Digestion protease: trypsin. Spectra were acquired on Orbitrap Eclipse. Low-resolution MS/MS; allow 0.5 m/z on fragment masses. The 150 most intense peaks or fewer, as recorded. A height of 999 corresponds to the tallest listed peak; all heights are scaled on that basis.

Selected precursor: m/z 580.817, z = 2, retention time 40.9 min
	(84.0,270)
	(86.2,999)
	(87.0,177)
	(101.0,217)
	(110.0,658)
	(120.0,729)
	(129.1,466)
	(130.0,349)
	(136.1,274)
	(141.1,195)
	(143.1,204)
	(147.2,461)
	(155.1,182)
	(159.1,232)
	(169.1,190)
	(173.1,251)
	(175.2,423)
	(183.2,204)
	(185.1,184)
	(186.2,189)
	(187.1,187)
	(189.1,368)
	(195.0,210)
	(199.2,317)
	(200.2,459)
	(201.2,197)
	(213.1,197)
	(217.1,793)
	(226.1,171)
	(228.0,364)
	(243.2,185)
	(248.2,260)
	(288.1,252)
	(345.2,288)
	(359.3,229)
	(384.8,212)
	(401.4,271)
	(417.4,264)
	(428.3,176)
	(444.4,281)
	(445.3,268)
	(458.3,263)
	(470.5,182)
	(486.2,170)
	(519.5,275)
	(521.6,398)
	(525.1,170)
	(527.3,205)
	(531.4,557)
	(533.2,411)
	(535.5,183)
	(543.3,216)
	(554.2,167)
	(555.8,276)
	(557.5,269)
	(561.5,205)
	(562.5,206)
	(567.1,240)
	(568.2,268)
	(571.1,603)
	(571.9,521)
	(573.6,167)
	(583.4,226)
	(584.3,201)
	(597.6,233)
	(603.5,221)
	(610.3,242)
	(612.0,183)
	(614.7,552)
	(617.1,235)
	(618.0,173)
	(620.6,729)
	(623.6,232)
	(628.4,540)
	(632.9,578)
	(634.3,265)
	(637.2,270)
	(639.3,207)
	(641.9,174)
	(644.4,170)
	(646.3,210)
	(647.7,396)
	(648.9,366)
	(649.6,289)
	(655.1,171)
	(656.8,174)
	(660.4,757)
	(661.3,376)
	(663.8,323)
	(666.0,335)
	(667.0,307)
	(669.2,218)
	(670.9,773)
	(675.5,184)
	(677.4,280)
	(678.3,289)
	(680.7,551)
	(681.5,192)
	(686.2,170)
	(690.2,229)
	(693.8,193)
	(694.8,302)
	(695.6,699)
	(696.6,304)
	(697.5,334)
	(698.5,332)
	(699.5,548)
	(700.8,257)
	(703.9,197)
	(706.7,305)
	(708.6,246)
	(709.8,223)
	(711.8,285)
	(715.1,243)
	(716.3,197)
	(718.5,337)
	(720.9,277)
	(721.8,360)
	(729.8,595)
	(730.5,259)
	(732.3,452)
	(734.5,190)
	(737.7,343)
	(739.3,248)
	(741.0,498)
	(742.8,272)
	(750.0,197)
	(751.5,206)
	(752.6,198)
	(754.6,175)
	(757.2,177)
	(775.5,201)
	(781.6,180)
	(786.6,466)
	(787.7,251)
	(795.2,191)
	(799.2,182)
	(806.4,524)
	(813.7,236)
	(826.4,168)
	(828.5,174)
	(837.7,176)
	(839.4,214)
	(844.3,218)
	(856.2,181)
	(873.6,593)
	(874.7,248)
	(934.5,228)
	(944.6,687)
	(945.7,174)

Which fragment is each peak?
imm L/I 86.2, y1 175.2, a2 189.1, b2-H2O 199.2, b2 217.1, b3 288.1, y3 345.2, y4 444.4, b6 533.2, y5 557.5, y6 628.4, y7 699.5, y8 786.6, y8+i 787.7, y9 873.6, y9+i 874.7, y10 944.6, y10+i 945.7

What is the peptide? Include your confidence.
  SEASSAALVGLR	firm

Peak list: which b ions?
b2, b3 and b6.

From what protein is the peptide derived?
Methyltransferase (TGME49_272210, S8F4X6), residues 773 to 784.